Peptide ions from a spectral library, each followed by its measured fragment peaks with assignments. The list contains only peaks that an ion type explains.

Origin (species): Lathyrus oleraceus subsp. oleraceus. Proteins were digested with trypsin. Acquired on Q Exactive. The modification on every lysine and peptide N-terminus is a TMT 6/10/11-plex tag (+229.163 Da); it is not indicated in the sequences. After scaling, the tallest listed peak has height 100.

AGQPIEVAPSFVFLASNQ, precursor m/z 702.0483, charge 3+
1. 486.287=100 b3+
2. 825.468=41 b6+
3. 668.428=33 a5+
4. 120.081=21 imm F
5. 696.427=19 b5+
6. 314.150=17 internal PSF-H2O
7. 230.170=17 cleaved tag
8. 332.161=13 internal PSF
9. 995.568=13 b8+
10. 924.535=12 b7+
11. 458.292=11 a3+
12. 797.473=11 a6+
13. 147.076=8 y1+
14. 431.229=8 internal PSFV
15. 358.228=7 b2+
16. 413.238=5 internal IEVA
17. 583.338=4 b4+
18. 244.093=3 y2-NH3+
19. 578.296=3 internal PSFVF
20. 301.207=3 b1+
21. 340.186=3 internal PIE
22. 469.260=2 b3-NH3+
23. 348.150=2 y3+
24. 273.213=2 a1+
25. 261.119=2 y2+
26. 394.213=2 internal FVF
Match confidence: high

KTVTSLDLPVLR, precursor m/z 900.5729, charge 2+
1. 1203.737=100 b7+
2. 597.408=81 y5+
3. 1800.142=53 prec+
4. 230.170=32 cleaved tag
5. 175.119=23 y1+
6. 484.325=10 y4+
7. 587.428=9 b1+
8. 658.912=9 b8++
9. 197.129=7 internal PV
10. 688.478=7 b2+
11. 169.133=7 internal PV-CO
12. 707.440=6 b9++
13. 271.177=6 y2-NH3+
14. 467.298=6 y4-NH3+
15. 310.213=5 internal LPV
16. 1213.713=5 y11+
17. 787.545=5 b3+
18. 580.381=5 y5-NH3+
19. 1316.823=4 b8+
20. 559.432=4 a1+
21. 891.568=4 prec-H2O++
22. 888.597=3 b4+
23. 158.093=3 y1-NH3+
24. 660.480=3 a2+
25. 544.859=3 b6++
26. 288.203=3 y2+
27. 1413.864=3 b9+
28. 712.437=2 y6+
29. 211.144=2 internal LP
30. 1013.599=2 y9+
31. 1088.711=2 b6+
32. 157.109=2 y1-H2O+
33. 112.087=1 imm R-NH3
Match confidence: high

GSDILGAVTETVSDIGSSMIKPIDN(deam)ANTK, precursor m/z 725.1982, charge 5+
1. 772.439=100 b6+
2. 489.251=73 b3+
3. 602.335=69 b4+
4. 230.170=63 cleaved tag
5. 843.477=60 b7+
6. 376.275=31 y1+
7. 1459.856=31 y9+
8. 662.403=30 y4+
9. 942.548=25 b8+
10. 1102.594=23 y8+
11. 715.417=20 b5+
12. 1572.935=20 y10+
13. 815.481=18 a7+
14. 314.134=17 internal TET-H2O
15. 777.431=17 y5+
16. 477.324=16 y2+
17. 201.123=15 internal VT
18. 591.367=14 y3+
19. 1043.591=14 b9+
20. 1935.066=13 y14+
21. 231.097=13 internal TE
22. 892.457=10 y6+
23. 173.129=10 internal VT-CO
24. 471.350=8 internal IK
25. 744.444=7 a6+
26. 213.087=7 internal TE-H2O
27. 203.103=6 internal TE-CO
28. 183.113=6 internal VT-H2O
29. 574.341=6 y3-NH3+
30. 689.421=5 internal SMIK
31. 332.145=5 internal TET
32. 683.427=5 internal KPID
33. 326.171=4 internal PID
34. 284.124=4 internal VSD-H2O
35. 403.183=4 internal TVSD
36. 874.454=4 y6-H2O+
37. 1084.586=3 y8-H2O+
38. 644.395=3 y4-H2O+
39. 288.156=3 internal TVS
40. 229.118=3 internal DI
41. 573.358=3 y3-H2O+
42. 459.312=3 y2-H2O+
43. 302.135=2 internal VSD
44. 171.113=2 internal LG
45. 187.108=2 internal VS
Match confidence: high

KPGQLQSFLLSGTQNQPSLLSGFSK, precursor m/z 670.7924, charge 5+
1. 1197.738=100 b7+
2. 1344.803=98 b8+
3. 1457.897=94 b9+
4. 1179.724=65 b7-H2O+
5. 463.308=58 y2+
6. 1110.706=56 b6+
7. 120.081=56 imm F
8. 754.429=38 y5+
9. 1570.964=37 b10+
10. 1326.793=35 b8-H2O+
11. 1316.809=35 a8+
12. 869.566=32 b4+
13. 376.276=31 y1+
14. 230.170=28 cleaved tag
15. 982.647=28 b5+
16. 667.398=28 y4+
17. 587.428=24 b1+
18. 610.376=17 y3+
19. 1164.683=12 y9+
20. 1658.004=12 b11+
21. 867.515=12 y6+
22. 1169.736=11 a7+
23. 1082.709=11 a6+
24. 954.648=10 a5+
25. 841.566=10 a4+
26. 1429.890=9 a9+
27. 167.082=8 internal PS-H2O
28. 243.109=7 internal QN
29. 1639.995=7 b11-H2O+
30. 280.166=6 internal PSL-H2O
31. 1697.009=6 b12-H2O+
32. 185.092=6 internal PS
33. 201.123=6 internal LS
34. 1798.061=5 b13-H2O+
35. 298.176=5 internal PSL
36. 559.434=5 a1+
37. 736.418=5 y5-H2O+
38. 173.129=4 internal LS-CO
39. 207.114=3 internal SF-CO
40. 741.504=3 b3+
41. 230.114=3 internal TQ
42. 235.109=3 internal SF
43. 145.061=2 internal SG
44. 858.018=2 b12++
Match confidence: high